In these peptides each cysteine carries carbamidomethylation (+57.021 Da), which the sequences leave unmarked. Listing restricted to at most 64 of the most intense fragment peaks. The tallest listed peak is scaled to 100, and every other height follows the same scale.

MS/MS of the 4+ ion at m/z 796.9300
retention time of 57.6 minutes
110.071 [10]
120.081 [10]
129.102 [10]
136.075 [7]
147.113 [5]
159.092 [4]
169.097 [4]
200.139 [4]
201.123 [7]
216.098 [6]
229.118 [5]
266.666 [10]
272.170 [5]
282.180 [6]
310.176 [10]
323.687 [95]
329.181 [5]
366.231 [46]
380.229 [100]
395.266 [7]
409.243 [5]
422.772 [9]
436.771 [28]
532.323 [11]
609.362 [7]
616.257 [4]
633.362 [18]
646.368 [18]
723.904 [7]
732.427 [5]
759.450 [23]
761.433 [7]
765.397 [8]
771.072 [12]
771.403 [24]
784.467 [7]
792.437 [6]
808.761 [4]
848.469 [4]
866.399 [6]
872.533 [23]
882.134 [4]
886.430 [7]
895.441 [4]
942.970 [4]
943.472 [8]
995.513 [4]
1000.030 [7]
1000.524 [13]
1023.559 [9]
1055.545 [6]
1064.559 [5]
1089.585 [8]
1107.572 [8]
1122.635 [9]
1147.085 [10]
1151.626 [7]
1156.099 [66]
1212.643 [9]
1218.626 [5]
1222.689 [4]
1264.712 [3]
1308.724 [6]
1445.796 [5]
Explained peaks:
110.07,imm. H
129.10,y1-H2O
136.08,imm. Y
147.11,y1
310.18,y2
409.24,y3
609.36,y5
616.26,int PSQSTD
646.37,y12-NH3++
761.43,b7
771.07,y21+++
771.40,y21+++ iso1
792.44,precursor-H2O++++
808.76,y22+++
848.47,y15++
1000.03,y18++
1000.52,y18++ iso1
1055.55,y19-NH3++
1107.57,y20++
1122.64,y10
1147.09,y21-H2O++
1156.10,y21++
1212.64,y22++
1308.72,y12
1445.80,y13
Potential peptides:
- [Acetyl]-AGLLHNILPSQSTDLHHSVGTELLSLVYK (good)
PTMs: acetylation on the N-terminus
Precursor mass error: -0.6 ppm
Share of listed intensity explained: 34%
Cleavages seen: 12 of 28
Neutral mass: 3183.691 Da
Residues whose order the peaks leave open: A1-I7, S10-Q11, S12-D14, L15-H16, S18-V19, G20-L24, S25-L26

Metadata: The sample derives from Homo sapiens. Proteins were cut into peptides with trypsin. The data were collected using HCD fragmentation.